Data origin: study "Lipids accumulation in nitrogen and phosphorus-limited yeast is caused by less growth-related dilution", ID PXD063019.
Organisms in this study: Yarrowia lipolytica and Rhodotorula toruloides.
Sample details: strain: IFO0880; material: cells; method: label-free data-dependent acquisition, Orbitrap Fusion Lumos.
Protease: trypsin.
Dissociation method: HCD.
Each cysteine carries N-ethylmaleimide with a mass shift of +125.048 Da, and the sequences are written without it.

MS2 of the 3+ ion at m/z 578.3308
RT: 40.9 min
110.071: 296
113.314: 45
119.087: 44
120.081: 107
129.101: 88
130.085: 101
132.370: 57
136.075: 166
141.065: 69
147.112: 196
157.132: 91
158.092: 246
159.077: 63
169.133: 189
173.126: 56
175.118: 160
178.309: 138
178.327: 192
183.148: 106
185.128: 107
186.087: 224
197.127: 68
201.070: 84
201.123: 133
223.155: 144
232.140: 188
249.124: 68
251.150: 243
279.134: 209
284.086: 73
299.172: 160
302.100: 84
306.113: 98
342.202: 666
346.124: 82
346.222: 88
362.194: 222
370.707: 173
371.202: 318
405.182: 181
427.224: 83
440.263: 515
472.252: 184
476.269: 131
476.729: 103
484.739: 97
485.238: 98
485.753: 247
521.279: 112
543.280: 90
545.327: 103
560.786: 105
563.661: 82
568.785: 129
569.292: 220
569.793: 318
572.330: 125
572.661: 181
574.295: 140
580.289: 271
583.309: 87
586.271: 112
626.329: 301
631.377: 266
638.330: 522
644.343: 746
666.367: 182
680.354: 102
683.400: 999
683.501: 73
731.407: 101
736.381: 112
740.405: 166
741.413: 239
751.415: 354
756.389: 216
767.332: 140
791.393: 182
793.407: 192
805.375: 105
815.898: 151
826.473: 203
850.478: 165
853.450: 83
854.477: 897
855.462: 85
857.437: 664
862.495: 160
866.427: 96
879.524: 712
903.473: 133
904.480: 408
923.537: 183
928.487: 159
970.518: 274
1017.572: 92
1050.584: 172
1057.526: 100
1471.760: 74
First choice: RVTDATPIPVPGTRPR
Certainty: high, 99%
Could also be: none close
PTMs: none
Molecular formula: C75H129N25O22
Bond coverage: 9 of 15
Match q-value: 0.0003
Matched peaks: 683.40 [y6], 854.48 [b8], 644.34 [b6], 879.52 [y8], 342.20 [y6(2+)], 440.26 [y8(2+)], 371.20 [b7(2+)], 626.33 [b6-H2O], 631.38 [y12(2+)], 158.09 [y1-NH3], 362.19 [b7-H2O(2+)], 472.25 [b4], 666.37 [y6-NH3], 572.66 [precursor-NH3(3+)], 1050.58 [b10], 862.50 [y8-NH3], 175.12 [y1], 476.27 [b9(2+)], 572.33 [precursor-H2O(3+)], 120.08 [b2-NH3(2+)], 545.33 [y10(2+)], 731.41 [b14(2+)], 543.28 [b5]